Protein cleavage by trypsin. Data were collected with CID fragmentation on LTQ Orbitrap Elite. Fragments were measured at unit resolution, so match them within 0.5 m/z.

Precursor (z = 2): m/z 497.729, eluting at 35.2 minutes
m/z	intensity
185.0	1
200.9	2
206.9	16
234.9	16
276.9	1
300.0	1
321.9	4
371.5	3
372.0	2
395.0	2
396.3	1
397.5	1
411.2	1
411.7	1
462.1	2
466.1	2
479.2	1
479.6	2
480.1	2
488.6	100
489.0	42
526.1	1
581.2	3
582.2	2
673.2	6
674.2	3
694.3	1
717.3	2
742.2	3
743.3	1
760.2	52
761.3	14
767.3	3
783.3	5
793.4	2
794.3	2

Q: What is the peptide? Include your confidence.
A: AYSFDTYK
Confidence in the match: 0.98
Runners-up: nothing close

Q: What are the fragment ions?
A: 488.6 p-H2O 2+, 760.2 y6, 206.9 a2, 234.9 b2, 761.3 y6 M+1, 673.2 y5, 321.9 b3, 674.2 y5 M+1, 742.2 y6-H2O, 462.1 y7 2+